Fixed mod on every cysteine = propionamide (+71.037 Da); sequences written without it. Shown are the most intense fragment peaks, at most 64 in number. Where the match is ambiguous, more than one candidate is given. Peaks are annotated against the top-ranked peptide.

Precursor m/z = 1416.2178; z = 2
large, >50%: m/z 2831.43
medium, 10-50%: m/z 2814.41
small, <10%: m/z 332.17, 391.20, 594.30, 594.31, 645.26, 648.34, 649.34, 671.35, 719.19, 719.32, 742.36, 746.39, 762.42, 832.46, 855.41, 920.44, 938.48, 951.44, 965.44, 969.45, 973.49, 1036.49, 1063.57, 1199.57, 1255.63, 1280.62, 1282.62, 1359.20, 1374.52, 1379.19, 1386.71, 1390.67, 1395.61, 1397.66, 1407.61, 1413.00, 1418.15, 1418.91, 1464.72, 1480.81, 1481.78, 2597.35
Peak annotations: [(2597.35, "y(25)"), (648.34, "y(6)"), (1280.62, "y(12)"), (1464.72, "y(14)"), (594.30, "b(5)"), (391.20, "y(3)"), (855.41, "b(7)"), (951.44, "b(9)-18"), (332.17, "b(3)"), (969.45, "b(9)"), (832.46, "y(8)"), (1480.81, "b(14)")]
Peptide call: FSPYVFNGGTILAIAGEDFAIVASDTR
Est. probability: 90%
Modified residues: none | Calculated monoisotopic mass: 2830.4178 Da | Precursor error: +1.2 ppm | Matched intensity: 13% | Bonds covered: 11 of 26 | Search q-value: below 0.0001 | Measured neutral mass: 2830.421 Da | Residues whose order the peaks leave open: F1-S2, Y4-V5, F6-N7, T10-A13, G16-F19, A20-I21, V22-S24, D25-R27

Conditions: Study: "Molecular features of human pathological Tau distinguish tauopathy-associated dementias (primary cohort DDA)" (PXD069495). In terms of species, the sample is from Homo sapiens. Sample conditions: material: cerebral cortex; clinical group: Alzheimer disease; extract: sarkosyl-insoluble fraction. Cleavage enzyme: trypsin. Spectra from timsTOF Pro.